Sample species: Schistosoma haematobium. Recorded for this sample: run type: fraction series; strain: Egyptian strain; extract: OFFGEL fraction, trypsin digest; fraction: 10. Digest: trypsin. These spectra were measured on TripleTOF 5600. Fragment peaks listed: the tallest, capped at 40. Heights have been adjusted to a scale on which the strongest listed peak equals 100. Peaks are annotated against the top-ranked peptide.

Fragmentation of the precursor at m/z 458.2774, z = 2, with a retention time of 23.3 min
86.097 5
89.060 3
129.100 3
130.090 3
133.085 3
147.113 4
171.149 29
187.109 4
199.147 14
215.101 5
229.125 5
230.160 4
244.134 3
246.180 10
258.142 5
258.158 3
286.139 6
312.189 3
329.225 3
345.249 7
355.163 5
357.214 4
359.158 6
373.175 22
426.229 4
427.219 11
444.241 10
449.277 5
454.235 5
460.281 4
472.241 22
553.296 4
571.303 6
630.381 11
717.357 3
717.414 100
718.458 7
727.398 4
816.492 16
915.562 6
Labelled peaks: 147.113 = y1+ +K, 246.180 = y2+ +V, 345.249 = y3+ +V, 460.281 = y4+ +D, 630.381 = y6+ +GI, 717.414 = y7+ +S, 816.492 = y8+ +V, 199.147 = b2+ +VV, 571.303 = b6+, 553.296 = b6-H2O+, 171.149 = a2+, 449.277 = parent-H2O++, 187.109 = internal-VS, 215.101 = internal-DV, 286.139 = internal-GID, 357.214 = internal-VSGI, 86.097 = imm(L/I)
Sequences that fit:
1. VVSGIDVVK | 0.99
Share of listed intensity explained: 63%
Bond coverage: 7 of 8
Observed mass: 914.540 Da